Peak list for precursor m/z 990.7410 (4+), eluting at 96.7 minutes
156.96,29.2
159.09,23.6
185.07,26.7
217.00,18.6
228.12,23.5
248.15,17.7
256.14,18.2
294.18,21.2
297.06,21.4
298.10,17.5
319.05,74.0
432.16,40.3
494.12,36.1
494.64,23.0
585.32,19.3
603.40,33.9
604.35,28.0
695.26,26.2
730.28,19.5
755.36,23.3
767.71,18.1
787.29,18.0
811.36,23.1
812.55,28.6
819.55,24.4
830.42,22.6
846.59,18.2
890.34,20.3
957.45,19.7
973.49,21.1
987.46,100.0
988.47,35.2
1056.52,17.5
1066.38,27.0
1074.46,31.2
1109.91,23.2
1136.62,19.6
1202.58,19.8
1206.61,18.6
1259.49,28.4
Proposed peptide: SC(+57.02)ALWDLEEDTEYIVHVQAISIQGQSPASEPVLFK
Est. probability: 90%
Elemental formula: C177H271N43O58S; Monoisotopic mass: 3958.9299 Da; Share of listed intensity explained: 54%; Bonds covered: 12 of 34; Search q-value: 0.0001; Precursor neutral mass: 3958.935 Da; Order not shown by the fragments: S1-C2, W5-L7, E8-Q23, S29-E30, P31-L33, F34-K35
Peak labels: 159.09 = imm(W); 248.15 = b2; 294.18 = y2; 319.05 = b3; 432.16 = b4; 494.12 = y9^2+; 585.32 = y5-H2O; 603.40 = y5; 819.55 = y7; 846.59 = b7; 890.34 = y8; 957.45 = b8-H2O; 987.46 = y9; 988.47 = y9 iso1; 1056.52 = y10-H2O; 1074.46 = y10; 1202.58 = y11; 1259.49 = y12

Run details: Digestion protease: trypsin. The data were collected using HCD fragmentation. MS2 resolution: low (0.5 m/z tolerance).